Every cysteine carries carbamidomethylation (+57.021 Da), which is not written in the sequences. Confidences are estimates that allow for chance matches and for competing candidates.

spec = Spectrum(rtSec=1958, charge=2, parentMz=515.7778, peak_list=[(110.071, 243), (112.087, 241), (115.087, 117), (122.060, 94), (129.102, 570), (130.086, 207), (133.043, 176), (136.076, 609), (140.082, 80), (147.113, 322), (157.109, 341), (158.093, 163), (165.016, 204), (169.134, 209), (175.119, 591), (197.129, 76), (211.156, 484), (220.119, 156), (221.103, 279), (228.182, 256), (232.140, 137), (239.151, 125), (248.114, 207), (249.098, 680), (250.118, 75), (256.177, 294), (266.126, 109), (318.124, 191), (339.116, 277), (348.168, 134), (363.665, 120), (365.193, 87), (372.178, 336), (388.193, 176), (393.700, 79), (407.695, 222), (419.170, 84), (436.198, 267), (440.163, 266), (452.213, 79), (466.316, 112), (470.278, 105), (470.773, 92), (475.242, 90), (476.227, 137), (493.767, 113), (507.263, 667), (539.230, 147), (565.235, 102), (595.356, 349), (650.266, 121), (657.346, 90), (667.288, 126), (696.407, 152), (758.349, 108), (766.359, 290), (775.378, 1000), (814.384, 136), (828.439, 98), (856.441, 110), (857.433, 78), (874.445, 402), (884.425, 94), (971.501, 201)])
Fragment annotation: 175.119 [y1], 436.198 [y3], 565.235 [y4], 775.378 [y6], 388.193 [y6 2+], 874.445 [y7], 256.177 [b2], 466.316 [b4], 595.356 [b5], 696.407 [b6], 856.441 [b7], 157.109 [y1-H2O], 158.093 [y1-NH3], 318.124 [y2-NH3], 419.170 [y3-NH3], 758.349 [y6-NH3], 239.151 [b2-NH3], 228.182 [a2], 828.439 [a7], 507.263 [p-NH3 2+], 112.087 [imm R-NH3], 133.043 [imm C(cam)]
Call: RVPLETCR (secure, 99%)
Modified residues: only the fixed ones; Calculated mass: 1029.5389 Da; Matched intensity: 42%; Order not shown by the fragments: P3-L4

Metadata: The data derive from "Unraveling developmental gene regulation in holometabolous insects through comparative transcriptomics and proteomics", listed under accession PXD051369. organism=Bombyx mori. The sample: material: whole animal; time: egg, freshly laid (white); stage: egg. The peptides result from digestion with trypsin. Note that the data were acquired on Orbitrap Exploris 480 with HCD fragmentation.